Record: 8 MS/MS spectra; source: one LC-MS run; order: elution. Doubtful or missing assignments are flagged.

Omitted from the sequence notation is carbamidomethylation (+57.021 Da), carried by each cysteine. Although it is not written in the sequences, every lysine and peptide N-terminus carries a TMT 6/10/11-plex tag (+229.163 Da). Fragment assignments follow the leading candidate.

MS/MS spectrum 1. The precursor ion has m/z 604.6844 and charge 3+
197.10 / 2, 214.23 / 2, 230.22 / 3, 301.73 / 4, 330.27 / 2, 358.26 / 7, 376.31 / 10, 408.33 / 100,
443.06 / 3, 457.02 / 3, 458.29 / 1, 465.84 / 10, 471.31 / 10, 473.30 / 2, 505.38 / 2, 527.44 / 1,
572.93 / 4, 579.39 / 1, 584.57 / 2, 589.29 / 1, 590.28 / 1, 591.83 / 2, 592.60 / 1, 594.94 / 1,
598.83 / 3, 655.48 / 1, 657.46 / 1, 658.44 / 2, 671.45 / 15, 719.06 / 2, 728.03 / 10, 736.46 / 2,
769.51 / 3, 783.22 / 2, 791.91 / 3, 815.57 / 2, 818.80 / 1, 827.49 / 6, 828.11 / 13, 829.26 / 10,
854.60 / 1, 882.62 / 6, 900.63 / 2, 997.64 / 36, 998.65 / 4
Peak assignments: [(376.31, "y1"), (301.73, "y3^2+"), (815.57, "y5"), (408.33, "y5^2+"), (465.84, "y6^2+"), (671.45, "y11^2+"), (728.03, "y12^2+"), (358.26, "b1"), (471.31, "b2"), (655.48, "b4"), (769.51, "b6"), (882.62, "b7"), (997.64, "b8"), (584.57, "y3-H2O"), (598.83, "prec-H2O^3+"), (998.65, "b8 isotope")]
Leading candidate: QLPSGGLN[Deamidated]GRPEK (high)
Molecular formula: C73[13C]8H136N20[15N]2O24; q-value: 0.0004; Taxon: Homo sapiens

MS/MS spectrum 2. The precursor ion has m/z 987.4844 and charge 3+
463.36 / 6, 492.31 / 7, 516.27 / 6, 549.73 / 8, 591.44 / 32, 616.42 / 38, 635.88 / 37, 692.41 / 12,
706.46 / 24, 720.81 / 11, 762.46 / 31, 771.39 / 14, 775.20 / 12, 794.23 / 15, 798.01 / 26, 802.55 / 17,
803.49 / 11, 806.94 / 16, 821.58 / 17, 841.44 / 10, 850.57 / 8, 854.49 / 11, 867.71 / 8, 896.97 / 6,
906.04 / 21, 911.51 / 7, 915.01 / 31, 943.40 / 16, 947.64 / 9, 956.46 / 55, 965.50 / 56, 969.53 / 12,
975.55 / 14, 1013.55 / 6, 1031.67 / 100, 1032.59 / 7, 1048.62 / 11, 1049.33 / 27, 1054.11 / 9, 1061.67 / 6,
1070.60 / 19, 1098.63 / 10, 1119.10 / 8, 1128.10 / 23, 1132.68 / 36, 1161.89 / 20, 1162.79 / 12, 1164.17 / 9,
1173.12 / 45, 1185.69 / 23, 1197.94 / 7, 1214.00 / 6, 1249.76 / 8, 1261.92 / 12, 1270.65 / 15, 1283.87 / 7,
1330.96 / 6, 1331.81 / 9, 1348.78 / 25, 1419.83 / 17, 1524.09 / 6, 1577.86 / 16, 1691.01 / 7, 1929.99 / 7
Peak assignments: [(463.36, "y2"), (591.44, "y4"), (706.46, "y5"), (821.58, "y6"), (1031.67, "y8"), (1132.68, "y9"), (1348.78, "y11"), (1419.83, "y12"), (1577.86, "y14"), (1691.01, "y15"), (1054.11, "y19^2+"), (1173.12, "y21^2+"), (1330.96, "y24^2+"), (616.42, "b4"), (854.49, "b6"), (492.31, "b7^2+"), (1098.63, "b8"), (549.73, "b8^2+"), (1270.65, "b10"), (635.88, "b10^2+"), (692.41, "b11^2+"), (720.81, "b12^2+"), (771.39, "b13^2+"), (806.94, "b14^2+"), (850.57, "b15^2+"), (915.01, "b16^2+"), (1929.99, "b17"), (965.50, "b17^2+"), (1128.10, "b20^2+"), (1185.69, "b21^2+"), (1214.00, "b22^2+"), (1249.76, "b23^2+"), (1013.55, "y8-H2O"), (1331.81, "y11-NH3"), (1164.17, "y21-H2O^2+"), (762.46, "b13-H2O^2+"), (798.01, "b14-H2O^2+"), (841.44, "b15-H2O^2+"), (906.04, "b16-H2O^2+"), (956.46, "b17-H2O^2+"), (1061.67, "b19-H2O^2+"), (1119.10, "b20-H2O^2+"), (1070.60, "b19^2+ or a8"), (1032.59, "y8 isotope")]
Leading candidate: AVTDTHEN[Deamidated]GDLGTASETPLDDGASK (high)
Molecular formula: C117[13C]8H200N30[15N]2O50; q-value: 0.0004; Taxon: Homo sapiens

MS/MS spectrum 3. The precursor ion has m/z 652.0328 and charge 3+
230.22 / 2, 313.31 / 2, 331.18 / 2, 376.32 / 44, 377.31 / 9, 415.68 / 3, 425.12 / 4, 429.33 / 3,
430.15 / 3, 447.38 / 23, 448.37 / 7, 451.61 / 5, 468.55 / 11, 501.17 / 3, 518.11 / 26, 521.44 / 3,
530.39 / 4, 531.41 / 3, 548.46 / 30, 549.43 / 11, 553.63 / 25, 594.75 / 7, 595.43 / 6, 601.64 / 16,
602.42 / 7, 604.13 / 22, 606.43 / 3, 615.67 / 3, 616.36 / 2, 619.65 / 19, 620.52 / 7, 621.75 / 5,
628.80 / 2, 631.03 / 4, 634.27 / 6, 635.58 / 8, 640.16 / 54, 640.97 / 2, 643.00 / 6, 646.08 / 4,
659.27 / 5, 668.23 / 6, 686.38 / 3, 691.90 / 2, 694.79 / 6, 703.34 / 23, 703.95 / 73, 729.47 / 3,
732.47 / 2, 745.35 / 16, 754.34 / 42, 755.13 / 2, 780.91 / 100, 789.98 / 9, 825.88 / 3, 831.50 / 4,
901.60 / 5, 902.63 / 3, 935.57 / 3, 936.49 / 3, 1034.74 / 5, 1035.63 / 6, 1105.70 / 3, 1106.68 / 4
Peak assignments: [(376.32, "y1"), (447.38, "y2"), (548.46, "y3"), (619.65, "y4"), (521.44, "b3"), (935.57, "b7"), (468.55, "b7^2+"), (1034.74, "b8"), (518.11, "b8^2+"), (1105.70, "b9"), (553.63, "b9^2+"), (604.13, "b10^2+"), (703.34, "b12^2+"), (754.34, "b13^2+"), (429.33, "y2-H2O"), (530.39, "y3-H2O"), (729.47, "y5-H2O"), (831.50, "y6-NH3"), (745.35, "b13-H2O^2+ or b13-NH3^2+"), (377.31, "y1 isotope"), (448.37, "y2 isotope"), (549.43, "y3 isotope"), (620.52, "y4 isotope")]
Leading candidate: SGFSAQQVATQATAK with an M+1 precursor (medium); SGFSAQ[Deamidated]QVATQATAK (very low); SGFSAQQ[Deamidated]VATQATAK (very low)
Taxon: Homo sapiens

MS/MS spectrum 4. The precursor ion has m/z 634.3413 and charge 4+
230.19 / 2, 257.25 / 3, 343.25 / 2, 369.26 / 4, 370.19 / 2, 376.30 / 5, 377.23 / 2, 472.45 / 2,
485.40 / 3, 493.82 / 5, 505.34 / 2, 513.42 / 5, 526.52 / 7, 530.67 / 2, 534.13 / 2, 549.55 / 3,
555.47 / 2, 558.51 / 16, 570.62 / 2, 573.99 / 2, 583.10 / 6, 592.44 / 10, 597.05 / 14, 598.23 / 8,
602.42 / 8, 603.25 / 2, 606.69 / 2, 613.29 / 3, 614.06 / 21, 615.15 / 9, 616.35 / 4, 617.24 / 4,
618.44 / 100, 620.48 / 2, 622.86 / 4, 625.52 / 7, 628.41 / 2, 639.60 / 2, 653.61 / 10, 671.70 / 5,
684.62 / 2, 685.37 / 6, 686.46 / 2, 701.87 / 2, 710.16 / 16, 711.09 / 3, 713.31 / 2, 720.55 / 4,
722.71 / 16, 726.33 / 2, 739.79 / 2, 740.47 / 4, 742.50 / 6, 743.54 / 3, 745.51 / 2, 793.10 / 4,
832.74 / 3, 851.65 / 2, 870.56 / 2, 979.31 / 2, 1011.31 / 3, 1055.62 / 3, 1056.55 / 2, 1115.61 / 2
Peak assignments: [(376.30, "y1"), (513.42, "y2"), (257.25, "y2^2+"), (685.37, "y4"), (558.51, "y7^2+"), (671.70, "y9^2+"), (485.40, "b3"), (613.29, "b4"), (742.50, "b5"), (1055.62, "b8"), (597.05, "b9^2+"), (653.61, "b10^2+"), (710.16, "b11^2+"), (851.65, "b13^2+"), (1011.31, "b16^2+"), (592.44, "y13-H2O^3+ or y13-NH3^3+"), (377.23, "y1 isotope"), (686.46, "y4 isotope"), (743.54, "b5 isotope"), (1056.55, "b8 isotope")]
Leading candidate: ALAQEQGQHLIPWM[Oxidation]GDHK with an M+1 precursor (high)
Molecular formula: C107[13C]8H179N29[15N]2O31S; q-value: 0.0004; Taxon: Homo sapiens

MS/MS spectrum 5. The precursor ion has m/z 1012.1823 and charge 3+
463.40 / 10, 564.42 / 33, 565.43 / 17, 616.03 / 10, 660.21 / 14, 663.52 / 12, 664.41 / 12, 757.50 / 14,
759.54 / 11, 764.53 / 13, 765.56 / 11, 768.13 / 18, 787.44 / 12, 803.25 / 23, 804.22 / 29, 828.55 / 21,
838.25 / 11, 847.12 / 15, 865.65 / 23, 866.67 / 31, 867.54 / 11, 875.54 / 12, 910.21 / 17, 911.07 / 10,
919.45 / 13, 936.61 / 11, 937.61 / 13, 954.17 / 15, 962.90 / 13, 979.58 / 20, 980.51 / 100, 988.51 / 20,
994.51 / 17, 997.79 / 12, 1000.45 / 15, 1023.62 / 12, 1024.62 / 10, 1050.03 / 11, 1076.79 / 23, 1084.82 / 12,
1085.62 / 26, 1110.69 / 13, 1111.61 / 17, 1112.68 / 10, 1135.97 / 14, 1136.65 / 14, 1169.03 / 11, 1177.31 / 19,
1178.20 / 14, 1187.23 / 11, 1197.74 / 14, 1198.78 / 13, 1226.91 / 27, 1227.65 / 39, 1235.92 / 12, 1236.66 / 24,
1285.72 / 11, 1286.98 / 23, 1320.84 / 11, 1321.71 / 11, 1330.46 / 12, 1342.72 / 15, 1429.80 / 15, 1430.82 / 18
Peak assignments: [(463.40, "y2"), (564.42, "y3"), (663.52, "y4"), (764.53, "y5"), (865.65, "y6"), (936.61, "y7"), (1023.62, "y8"), (1110.69, "y9"), (1197.74, "y10"), (803.25, "b13^2+"), (1084.82, "b20^2+"), (1285.72, "b24^2+"), (1198.78, "y10 isotope")]
Leading candidate: VEHSPFSSFASQASGSSSSATTVTSK with an M+2 precursor (fairly high)
Molecular formula: C124[13C]8H208N32[15N]2O47; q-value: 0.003; Taxon: Homo sapiens

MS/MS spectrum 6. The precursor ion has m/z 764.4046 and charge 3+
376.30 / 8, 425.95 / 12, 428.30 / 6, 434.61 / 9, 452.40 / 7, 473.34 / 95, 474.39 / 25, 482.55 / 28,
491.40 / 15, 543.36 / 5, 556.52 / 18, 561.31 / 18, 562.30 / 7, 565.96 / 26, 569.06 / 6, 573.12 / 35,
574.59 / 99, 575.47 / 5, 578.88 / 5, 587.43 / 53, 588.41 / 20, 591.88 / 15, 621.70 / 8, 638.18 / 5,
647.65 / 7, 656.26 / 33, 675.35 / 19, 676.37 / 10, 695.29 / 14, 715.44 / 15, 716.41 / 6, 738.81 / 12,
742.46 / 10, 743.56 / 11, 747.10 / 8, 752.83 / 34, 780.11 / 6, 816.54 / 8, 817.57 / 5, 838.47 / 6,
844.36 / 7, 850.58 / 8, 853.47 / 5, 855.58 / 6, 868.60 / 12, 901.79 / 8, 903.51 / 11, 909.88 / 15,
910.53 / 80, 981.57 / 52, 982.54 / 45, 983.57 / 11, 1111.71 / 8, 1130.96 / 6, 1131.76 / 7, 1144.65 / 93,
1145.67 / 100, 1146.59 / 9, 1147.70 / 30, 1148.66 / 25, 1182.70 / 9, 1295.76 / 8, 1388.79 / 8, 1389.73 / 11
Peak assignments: [(376.30, "y1"), (473.34, "y2"), (587.43, "y3"), (715.44, "y4"), (816.54, "y5"), (903.51, "y6"), (452.40, "y6^2+"), (1147.70, "y8"), (574.59, "y8^2+"), (656.26, "y9^2+"), (868.60, "b6"), (981.57, "b7"), (491.40, "b7^2+"), (1144.65, "b8"), (573.12, "b8^2+"), (621.70, "b9^2+"), (1388.79, "b10"), (695.29, "b10^2+"), (738.81, "b11^2+"), (909.88, "b14^2+"), (850.58, "b6-H2O"), (780.11, "b12-H2O^2+"), (474.39, "y2 isotope"), (588.41, "y3 isotope"), (716.41, "y4 isotope"), (817.57, "y5 isotope"), (1148.66, "y8 isotope")]
Leading candidate: TASDYTLYPFSTQNPK (high)
Molecular formula: C99[13C]8H161N21[15N]2O32; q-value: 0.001; Taxon: Homo sapiens

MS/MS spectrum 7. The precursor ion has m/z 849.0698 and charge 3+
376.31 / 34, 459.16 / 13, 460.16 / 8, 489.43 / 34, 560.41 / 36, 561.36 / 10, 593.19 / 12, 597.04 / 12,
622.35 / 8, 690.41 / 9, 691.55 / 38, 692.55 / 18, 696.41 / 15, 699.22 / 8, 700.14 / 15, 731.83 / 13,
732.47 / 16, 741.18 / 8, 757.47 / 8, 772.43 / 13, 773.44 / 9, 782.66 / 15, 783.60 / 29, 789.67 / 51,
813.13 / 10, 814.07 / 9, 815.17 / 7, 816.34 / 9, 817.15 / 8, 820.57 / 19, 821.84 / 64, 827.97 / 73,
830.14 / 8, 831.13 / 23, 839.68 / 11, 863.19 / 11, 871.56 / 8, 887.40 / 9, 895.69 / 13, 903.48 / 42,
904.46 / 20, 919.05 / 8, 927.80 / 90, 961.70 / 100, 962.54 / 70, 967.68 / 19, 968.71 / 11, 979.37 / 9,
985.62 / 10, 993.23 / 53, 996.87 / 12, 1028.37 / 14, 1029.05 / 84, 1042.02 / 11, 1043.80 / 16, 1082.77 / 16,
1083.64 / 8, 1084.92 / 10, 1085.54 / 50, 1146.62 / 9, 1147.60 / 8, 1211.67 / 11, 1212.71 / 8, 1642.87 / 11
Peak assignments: [(376.31, "y1"), (489.43, "y2"), (560.41, "y3"), (691.55, "y4"), (820.57, "y5"), (967.68, "y6"), (1082.77, "y7"), (1211.67, "y8"), (821.84, "y12^2+"), (887.40, "y13^2+"), (772.43, "b4"), (903.48, "b5"), (731.83, "b10^2+"), (789.67, "b11^2+"), (863.19, "b12^2+"), (927.80, "b13^2+"), (993.23, "b14^2+"), (561.36, "y3 isotope"), (692.55, "y4 isotope"), (904.46, "b5 isotope"), (968.71, "y6 isotope"), (1083.64, "y7 isotope"), (1212.71, "y8 isotope")]
Leading candidate: EEM[Oxidation]HMPTTMEDFEMALK with an M+1 precursor (medium); EEMHM[Oxidation]PTTMEDFEMALK with an M+1 precursor (very low); EEMHMPTTM[Oxidation]EDFEMALK with an M+1 precursor (very low)
Taxon: Homo sapiens

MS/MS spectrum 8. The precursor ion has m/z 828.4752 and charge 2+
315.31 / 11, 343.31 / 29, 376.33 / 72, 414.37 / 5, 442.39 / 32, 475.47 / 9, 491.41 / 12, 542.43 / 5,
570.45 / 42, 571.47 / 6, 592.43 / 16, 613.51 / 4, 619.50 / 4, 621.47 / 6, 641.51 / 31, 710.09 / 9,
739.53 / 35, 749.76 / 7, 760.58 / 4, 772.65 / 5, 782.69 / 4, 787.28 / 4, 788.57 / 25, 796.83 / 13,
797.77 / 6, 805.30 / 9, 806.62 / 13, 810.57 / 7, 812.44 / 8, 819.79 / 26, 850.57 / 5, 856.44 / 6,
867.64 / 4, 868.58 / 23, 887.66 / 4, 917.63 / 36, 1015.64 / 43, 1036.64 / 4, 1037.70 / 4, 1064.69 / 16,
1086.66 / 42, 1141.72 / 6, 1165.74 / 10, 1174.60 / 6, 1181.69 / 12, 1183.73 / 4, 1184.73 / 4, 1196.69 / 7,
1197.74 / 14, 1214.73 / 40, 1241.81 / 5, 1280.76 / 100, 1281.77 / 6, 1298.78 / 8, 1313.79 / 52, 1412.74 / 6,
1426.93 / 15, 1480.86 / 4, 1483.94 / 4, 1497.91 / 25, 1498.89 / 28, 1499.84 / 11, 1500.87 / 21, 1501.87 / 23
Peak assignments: [(376.33, "y1"), (491.41, "y2"), (592.43, "y3"), (739.53, "y4"), (868.58, "y5"), (1015.64, "y6"), (1086.66, "y7"), (1214.73, "y8"), (1313.79, "y9"), (343.31, "b1"), (442.39, "b2"), (570.45, "b3"), (641.51, "b4"), (788.57, "b5"), (917.63, "b6"), (1064.69, "b7"), (1165.74, "b8"), (1280.76, "b9"), (850.57, "y5-H2O"), (1196.69, "y8-H2O"), (1197.74, "y8-NH3"), (315.31, "a1"), (414.37, "a2"), (542.43, "a3"), (613.51, "a4"), (760.58, "a5"), (1036.64, "a7"), (819.79, "prec-H2O^2+"), (571.47, "b3 isotope"), (1281.77, "b9 isotope")]
Leading candidate: LVQAFQ[Deamidated]FTDK (high)
Molecular formula: C72[13C]8H124N14[15N]2O21; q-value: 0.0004; Taxon: Homo sapiens

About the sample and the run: The biological material was derived from Homo sapiens. Recorded for this sample: run type: fraction series; strain: Jurkat; material: cells; health: T-cell acute lymphoblastic leukemia cell line; time: 4 hours; tmt channels: vehicle (DMSO) x3, ALV1 1 µM, ALV2 1 µM; fraction: 11. Cleaved with trypsin. Instrument: Orbitrap Fusion Lumos, CID. Fragment m/z values are accurate only to about 0.5.